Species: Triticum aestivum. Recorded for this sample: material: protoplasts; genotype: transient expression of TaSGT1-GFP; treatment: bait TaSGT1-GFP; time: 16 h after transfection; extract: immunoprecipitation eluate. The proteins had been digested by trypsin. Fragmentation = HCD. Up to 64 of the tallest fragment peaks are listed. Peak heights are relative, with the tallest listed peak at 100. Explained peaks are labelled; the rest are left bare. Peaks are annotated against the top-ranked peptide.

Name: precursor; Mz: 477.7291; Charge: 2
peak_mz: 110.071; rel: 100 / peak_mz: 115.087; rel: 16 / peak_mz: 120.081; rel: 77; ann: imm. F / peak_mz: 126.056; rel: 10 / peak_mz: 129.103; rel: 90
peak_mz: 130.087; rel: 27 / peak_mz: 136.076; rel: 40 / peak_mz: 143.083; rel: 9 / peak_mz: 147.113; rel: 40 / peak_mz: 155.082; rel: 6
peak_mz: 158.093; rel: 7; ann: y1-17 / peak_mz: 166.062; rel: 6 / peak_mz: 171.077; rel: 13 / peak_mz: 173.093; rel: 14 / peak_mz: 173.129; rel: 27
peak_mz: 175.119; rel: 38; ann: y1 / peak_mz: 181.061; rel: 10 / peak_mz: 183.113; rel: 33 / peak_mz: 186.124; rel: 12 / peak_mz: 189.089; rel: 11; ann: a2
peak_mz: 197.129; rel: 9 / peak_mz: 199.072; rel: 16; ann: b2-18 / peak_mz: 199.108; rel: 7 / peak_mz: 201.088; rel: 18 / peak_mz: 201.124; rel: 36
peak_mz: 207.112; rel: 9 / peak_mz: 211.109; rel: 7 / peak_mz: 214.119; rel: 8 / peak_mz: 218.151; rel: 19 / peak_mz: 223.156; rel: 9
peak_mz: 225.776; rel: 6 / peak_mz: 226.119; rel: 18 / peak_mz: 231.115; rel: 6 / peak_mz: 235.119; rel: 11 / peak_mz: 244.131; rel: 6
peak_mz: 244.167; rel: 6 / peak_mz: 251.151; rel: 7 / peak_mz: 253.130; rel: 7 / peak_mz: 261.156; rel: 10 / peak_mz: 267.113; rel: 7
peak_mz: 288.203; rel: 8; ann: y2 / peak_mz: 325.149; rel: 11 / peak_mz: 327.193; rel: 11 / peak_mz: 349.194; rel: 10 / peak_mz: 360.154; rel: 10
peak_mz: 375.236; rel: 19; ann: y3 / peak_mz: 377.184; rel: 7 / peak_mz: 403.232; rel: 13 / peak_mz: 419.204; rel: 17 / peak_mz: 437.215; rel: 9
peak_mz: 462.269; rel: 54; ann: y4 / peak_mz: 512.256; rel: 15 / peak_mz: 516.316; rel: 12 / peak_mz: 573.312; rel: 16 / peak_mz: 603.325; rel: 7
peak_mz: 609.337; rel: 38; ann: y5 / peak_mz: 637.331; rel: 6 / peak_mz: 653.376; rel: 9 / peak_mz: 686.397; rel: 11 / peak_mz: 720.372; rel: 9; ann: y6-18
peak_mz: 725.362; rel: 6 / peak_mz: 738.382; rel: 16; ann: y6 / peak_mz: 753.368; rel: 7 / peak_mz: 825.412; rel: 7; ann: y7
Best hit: ESEFSSLR (almost certain)
Modified residues: none
Chemical formula: C40H63N11O16
Theoretical neutral mass: 953.4454 Da
Error: -1.9 ppm
Matched intensity: 26%
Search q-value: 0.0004